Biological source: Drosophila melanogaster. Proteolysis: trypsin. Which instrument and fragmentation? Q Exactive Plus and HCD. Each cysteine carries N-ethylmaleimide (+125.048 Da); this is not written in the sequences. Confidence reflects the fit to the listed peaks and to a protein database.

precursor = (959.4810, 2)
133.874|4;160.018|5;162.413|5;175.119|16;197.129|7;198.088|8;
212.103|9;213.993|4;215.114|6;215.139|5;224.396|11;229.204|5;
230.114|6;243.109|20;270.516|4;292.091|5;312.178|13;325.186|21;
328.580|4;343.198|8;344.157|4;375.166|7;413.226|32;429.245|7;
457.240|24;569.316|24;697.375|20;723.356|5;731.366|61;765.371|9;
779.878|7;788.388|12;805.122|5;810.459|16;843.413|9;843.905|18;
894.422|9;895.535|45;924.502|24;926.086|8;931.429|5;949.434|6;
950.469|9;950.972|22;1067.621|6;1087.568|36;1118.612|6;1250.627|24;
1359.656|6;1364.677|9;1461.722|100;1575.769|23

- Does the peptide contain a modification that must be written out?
  Modifications to report: none.

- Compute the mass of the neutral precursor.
  Mass (neutral) 1916.947 Da, computed as (m/z − 1.00728) × 2.

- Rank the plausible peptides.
  - LTQNPNYYNLQGVTHR [confident, 99%]

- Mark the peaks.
  y12 1461.72 | y12^2 731.37 | y9 1087.57 | y3 413.23 | y5 569.32 | y8 924.50 | b4 457.24 | y10 1250.63 | y13 1575.77 | precursor-NH3^2 950.97 | b3-H2O 325.19 | int. QN 243.11 | y6 697.38 | y14-NH3^2 843.91 | y7 810.46 | y1 175.12 | y2 312.18 | y13^2 788.39 | y14-H2O^2 843.41 | precursor-H2O^2 950.47 | int. NP 212.10 | y15-NH3^2 894.42 | y11 1364.68 | b3 343.20 | y13-NH3^2 779.88 | b2-H2O 197.13 | a4 429.25 | int. PNY 375.17 | int. TQ 230.11 | int. QN-CO 215.11 | b2 215.14 | int. TQN 344.16

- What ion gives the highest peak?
  m/z 1461.722 corresponds to y12, i.e. the last 12 residues (PNYYNLQGVTHR), charge 1+.